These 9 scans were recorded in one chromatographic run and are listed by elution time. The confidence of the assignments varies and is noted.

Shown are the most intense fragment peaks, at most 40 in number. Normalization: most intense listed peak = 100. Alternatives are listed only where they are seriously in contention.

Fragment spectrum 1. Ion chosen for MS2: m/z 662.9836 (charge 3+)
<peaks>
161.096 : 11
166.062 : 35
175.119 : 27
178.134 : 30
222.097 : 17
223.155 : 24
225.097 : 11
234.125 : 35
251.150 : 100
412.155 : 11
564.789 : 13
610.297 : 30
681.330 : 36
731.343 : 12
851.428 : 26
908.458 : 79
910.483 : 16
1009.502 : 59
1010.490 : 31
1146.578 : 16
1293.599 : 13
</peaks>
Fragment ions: 175.119 = y1, 610.297 = y5, 681.330 = y6, 851.428 = y8, 908.458 = y9, 1009.502 = y10, 1146.578 = y11, 731.343 = y15 2+, 251.150 = b2, 223.155 = a2, 225.097 = int HS
Proposed peptides:
#1 LHSTSGNGSHTGGIAGTNYR, probable

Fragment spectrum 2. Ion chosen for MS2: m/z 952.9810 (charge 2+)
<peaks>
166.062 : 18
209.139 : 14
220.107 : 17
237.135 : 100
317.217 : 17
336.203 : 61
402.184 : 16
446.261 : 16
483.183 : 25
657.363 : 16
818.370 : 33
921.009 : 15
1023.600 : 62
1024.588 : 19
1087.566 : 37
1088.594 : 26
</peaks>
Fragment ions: 317.217 = y3, 446.261 = y4, 1087.566 = y10, 237.135 = b2, 336.203 = b3, 818.370 = b7, 209.139 = a2, 483.183 = int HTED
Proposed peptides:
#1 VHVHTEDPGLVM[+15.9949]QEGLK, probable

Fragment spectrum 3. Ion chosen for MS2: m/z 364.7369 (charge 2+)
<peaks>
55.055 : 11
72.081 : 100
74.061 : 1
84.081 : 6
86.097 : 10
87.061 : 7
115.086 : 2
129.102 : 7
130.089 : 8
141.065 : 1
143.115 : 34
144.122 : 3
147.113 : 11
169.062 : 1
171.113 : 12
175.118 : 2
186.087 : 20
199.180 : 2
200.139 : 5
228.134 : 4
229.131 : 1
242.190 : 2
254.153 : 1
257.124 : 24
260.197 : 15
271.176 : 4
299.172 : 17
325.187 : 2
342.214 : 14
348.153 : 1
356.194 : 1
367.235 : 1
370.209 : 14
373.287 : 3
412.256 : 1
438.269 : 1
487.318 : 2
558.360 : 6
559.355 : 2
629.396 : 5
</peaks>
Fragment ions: 147.113 = y1, 260.197 = y2, 487.318 = y4, 558.360 = y5, 629.396 = y6, 171.113 = b2, 356.194 = b4, 129.102 = y1-H2O, 130.089 = y1-NH3, 186.087 = int AN, 200.139 = int NI-CO, 228.134 = int NI, 257.124 = int AAN, 299.172 = int ANI, 370.209 = int AANI, 412.256 = int ANII, 72.081 = imm V, 84.081 = imm K-NH3, 86.097 = imm L/I
Proposed peptides:
#1 VAANIIK, secure

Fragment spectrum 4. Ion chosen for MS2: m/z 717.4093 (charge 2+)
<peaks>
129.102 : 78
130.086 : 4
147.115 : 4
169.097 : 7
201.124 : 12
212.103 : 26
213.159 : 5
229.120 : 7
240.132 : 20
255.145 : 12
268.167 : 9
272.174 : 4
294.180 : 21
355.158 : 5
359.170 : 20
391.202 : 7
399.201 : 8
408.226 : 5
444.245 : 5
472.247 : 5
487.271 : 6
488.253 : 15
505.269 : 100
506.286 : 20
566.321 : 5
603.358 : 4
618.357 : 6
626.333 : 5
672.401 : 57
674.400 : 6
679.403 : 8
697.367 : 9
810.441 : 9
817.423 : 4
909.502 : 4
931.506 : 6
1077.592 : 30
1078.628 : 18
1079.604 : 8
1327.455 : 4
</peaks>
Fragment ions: 147.115 = y1, 399.201 = y3, 626.333 = y5, 697.367 = y6, 810.441 = y7, 909.502 = y8, 1077.592 = y10, 603.358 = y11 2+, 229.120 = b2, 129.102 = y1-H2O, 130.086 = y1-NH3, 201.124 = a2
Proposed peptides:
#1 VEKPAVIANLHDK, secure

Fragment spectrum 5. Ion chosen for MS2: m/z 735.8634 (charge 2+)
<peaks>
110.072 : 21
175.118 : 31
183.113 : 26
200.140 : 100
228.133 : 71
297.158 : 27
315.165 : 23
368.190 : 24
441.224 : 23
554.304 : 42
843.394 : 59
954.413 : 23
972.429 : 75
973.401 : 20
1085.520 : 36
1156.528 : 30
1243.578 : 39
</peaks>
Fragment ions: 175.118 = y1, 441.224 = y3, 554.304 = y4, 843.394 = y7, 972.429 = y8, 1085.520 = y9, 1243.578 = y11, 228.133 = b2, 315.165 = b3, 954.413 = y8-H2O, 297.158 = b3-H2O, 368.190 = b4-H2O, 200.140 = a2, 110.072 = imm H
Proposed peptides:
#1 NLSAIESSDIHER, secure

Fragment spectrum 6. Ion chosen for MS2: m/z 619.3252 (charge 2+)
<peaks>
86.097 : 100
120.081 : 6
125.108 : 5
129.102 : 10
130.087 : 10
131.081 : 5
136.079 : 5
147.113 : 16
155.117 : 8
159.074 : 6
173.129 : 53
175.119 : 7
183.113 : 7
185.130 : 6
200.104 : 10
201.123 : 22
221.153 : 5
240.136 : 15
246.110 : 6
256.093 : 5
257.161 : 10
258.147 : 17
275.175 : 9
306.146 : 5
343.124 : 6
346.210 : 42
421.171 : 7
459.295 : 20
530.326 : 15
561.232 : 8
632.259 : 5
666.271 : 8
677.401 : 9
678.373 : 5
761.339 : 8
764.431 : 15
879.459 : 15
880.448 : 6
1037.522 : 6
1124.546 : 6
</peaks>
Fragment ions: 147.113 = y1, 275.175 = y2, 346.210 = y3, 459.295 = y4, 530.326 = y5, 677.401 = y6, 764.431 = y7, 879.459 = y8, 1037.522 = y10, 1124.546 = y11, 201.123 = b2, 258.147 = b3, 129.102 = y1-H2O, 130.087 = y1-NH3, 257.161 = y2-H2O, 183.113 = b2-H2O, 240.136 = b3-H2O, 761.339 = b8-H2O, 173.129 = a2, 185.130 = int AI, 200.104 = int AQ, 246.110 = int SGT, 306.146 = int SFA, 421.171 = int DSFA, 86.097 = imm L/I, 120.081 = imm F
Proposed peptides:
#1 LSGTDSFAIAQK, secure

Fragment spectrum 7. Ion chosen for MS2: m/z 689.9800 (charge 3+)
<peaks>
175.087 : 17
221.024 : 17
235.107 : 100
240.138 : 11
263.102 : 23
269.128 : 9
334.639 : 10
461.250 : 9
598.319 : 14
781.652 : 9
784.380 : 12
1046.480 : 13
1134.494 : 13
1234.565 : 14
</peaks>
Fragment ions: 784.380 = y7, 1046.480 = y9, 1234.565 = y11, 263.102 = b2, 235.107 = a2
Proposed peptides:
#1 DFEGVTGQTSFDADHNTVK, uncertain

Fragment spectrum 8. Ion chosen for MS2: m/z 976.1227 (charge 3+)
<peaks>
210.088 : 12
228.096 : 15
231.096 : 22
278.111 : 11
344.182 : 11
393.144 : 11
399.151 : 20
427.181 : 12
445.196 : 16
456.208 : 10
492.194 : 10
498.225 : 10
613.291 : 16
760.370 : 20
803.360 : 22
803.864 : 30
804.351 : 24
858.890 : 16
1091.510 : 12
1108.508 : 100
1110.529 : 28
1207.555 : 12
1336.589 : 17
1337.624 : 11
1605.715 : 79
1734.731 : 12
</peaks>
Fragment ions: 613.291 = y5, 1108.508 = y9, 1605.715 = y14, 803.360 = y14 2+, 858.890 = y15-NH3 2+, 228.096 = b3-H2O, 456.208 = b5-NH3, 231.096 = int TE, 278.111 = int NY, 344.182 = int TEI, 399.151 = int PGDE, 803.864 = y14 2+ iso1
Proposed peptides:
#1 ASSINYDVTEIQPGDEVPNHFSYTSR, uncertain

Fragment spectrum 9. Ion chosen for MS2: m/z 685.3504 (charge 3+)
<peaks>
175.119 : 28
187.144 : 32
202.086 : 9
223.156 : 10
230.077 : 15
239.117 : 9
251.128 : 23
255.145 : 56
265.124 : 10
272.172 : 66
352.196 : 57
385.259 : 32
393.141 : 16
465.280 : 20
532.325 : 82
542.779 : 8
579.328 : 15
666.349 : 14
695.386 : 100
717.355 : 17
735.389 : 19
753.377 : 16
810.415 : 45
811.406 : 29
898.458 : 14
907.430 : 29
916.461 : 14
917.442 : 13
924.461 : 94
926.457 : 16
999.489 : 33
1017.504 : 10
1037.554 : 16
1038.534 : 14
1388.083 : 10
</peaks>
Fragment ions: 175.119 = y1, 272.172 = y2, 385.259 = y3, 532.325 = y4, 695.386 = y5, 810.415 = y6, 924.461 = y7, 1037.554 = y8, 352.196 = b3, 465.280 = b4, 579.328 = b5, 666.349 = b6, 753.377 = b7, 916.461 = b8, 1017.504 = b9, 255.145 = y2-NH3, 907.430 = y7-NH3, 735.389 = b7-H2O, 898.458 = b8-H2O, 999.489 = b9-H2O, 187.144 = a2, 230.077 = int ND, 393.141 = int NDY
Proposed peptides:
#1 LTHINSSYTLNDYFLPR, secure

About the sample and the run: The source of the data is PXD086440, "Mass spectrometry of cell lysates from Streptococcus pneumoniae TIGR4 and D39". The study's record names Streptococcus pneumoniae TIGR4 and Streptococcus pneumoniae D39. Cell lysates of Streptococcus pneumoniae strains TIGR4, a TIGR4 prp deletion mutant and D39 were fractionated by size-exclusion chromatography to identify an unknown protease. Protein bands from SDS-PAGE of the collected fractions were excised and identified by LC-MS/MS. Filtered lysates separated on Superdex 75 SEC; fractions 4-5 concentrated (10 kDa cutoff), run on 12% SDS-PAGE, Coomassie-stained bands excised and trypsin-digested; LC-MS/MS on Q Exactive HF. Sample conditions: strain: TIGR4; genotype: wild type; material: cell lysate; extract: size-exclusion fractions 4-5, >10 kDa, SDS-PAGE band. Enzyme: trypsin. The data come from Q Exactive HF.